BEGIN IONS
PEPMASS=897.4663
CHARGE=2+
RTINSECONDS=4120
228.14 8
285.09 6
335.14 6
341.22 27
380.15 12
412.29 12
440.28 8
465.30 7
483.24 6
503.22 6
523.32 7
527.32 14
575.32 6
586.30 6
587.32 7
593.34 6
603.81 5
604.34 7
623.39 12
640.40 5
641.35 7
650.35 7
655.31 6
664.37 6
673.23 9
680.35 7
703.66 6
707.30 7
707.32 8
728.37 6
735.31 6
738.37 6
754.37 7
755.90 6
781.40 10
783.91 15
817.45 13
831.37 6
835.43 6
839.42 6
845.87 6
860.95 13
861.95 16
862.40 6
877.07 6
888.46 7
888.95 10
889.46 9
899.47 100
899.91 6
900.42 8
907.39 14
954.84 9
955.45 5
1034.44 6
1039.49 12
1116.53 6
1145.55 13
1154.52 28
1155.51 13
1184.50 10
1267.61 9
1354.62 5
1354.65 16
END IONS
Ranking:
* VQIVSLDEETSEFVAK	high
Calculated mass: 1792.9095 Da
Precursor error: +4.8 ppm
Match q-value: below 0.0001
Neutral mass: 1792.918 Da
Fragment assignments: 593.34 is y5; 680.35 is y6 +S; 781.40 is y7 +T; 1039.49 is y9 +EE; 1154.52 is y10 +D; 1267.61 is y11 +L; 1354.65 is y12 +S; 783.91 is y14 2+ +IV; 228.14 is b2 +VQ; 341.22 is b3 +I; 440.28 is b4 +V; 527.32 is b5 +S; 640.40 is b6 +L; 575.32 is y5-H2O; 839.42 is y15-NH3 2+; 412.29 is a4; 888.46 is parent-H2O 2+; 888.95 is parent-NH3 2+

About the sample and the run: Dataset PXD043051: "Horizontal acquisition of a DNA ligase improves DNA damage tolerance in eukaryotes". Origin (species): Adineta vaga. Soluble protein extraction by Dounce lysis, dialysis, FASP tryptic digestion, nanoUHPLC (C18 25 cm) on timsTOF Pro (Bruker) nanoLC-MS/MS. Protein cleavage by trypsin. The experiment used timsTOF Pro as its mass spectrometer.